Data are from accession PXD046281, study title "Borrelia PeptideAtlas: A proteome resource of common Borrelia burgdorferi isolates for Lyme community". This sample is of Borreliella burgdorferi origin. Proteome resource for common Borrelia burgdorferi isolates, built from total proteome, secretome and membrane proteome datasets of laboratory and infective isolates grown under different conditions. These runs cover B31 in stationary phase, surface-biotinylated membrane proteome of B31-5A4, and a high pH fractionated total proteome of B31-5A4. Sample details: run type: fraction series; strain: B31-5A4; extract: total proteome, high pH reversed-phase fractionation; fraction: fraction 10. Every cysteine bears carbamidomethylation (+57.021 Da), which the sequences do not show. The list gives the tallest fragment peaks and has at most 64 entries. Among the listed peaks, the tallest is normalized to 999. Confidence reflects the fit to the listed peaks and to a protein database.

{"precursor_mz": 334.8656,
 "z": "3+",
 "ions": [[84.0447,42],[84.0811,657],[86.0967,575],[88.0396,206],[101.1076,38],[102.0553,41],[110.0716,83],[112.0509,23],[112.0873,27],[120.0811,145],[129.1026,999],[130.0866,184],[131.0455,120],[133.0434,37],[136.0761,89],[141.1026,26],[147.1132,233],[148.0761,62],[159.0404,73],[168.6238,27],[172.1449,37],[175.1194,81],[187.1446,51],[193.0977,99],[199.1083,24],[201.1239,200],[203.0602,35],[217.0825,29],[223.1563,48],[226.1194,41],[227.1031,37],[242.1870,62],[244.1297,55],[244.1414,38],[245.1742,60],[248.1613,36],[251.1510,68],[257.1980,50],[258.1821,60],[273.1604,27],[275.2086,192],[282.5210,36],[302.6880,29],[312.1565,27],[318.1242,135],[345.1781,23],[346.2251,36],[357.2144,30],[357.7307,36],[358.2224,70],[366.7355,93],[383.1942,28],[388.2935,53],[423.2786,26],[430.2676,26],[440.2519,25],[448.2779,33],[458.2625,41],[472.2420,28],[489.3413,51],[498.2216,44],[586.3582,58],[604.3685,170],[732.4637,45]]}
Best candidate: [Acetyl]-DLKDTIKK (confidence 99%)
Modified residues: acetylation on the N-terminus
Monoisotopic mass: 1001.5757 Da
Bonds covered: 7 of 7
Explained peaks: 147.1132 [y1+ +K]; 275.2086 [y2+ +K]; 388.2935 [y3+ +I]; 489.3413 [y4+ +T]; 245.1742 [y4++]; 604.3685 [y5+ +D]; 302.6880 [y5++]; 732.4637 [y6+ +K]; 366.7355 [y6++]; 423.2786 [y7++ +L]; 282.5210 [y7+++]; 129.1026 [y1-H2O+]; 130.0866 [y1-NH3+]; 257.1980 [y2-H2O+]; 258.1821 [y2-NH3+]; 586.3582 [y5-H2O+]; 357.7307 [y6-H2O++]; 358.2224 [y6-NH3++]; 345.1781 [int KDT]; 357.2144 [int LKD]; 458.2625 [int LKDT]; 84.0811 [immonium K-NH3]; 86.0967 [immonium L/I]; 88.0396 [immonium D]; 101.1076 [immonium K]